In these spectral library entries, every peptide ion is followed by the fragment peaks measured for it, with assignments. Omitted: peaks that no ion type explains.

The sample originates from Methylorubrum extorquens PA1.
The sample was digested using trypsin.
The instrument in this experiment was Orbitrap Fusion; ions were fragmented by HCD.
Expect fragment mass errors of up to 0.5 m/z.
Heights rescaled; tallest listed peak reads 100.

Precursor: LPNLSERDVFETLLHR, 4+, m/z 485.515
120.23 39 F immonium
175.16 29 y1
312.24 44 y2
320.35 18 y5 2+
325.26 17 b3
425.28 100 y3
426.19 17 y3 13C
538.40 29 y4
565.39 21 y9 2+
609.45 32 y15 3+
651.01 16 b11 2+
751.62 51 y12 2+
768.49 15 y6
808.25 30 y13 2+
865.08 45 y14 2+
Confidence: almost certain, 99%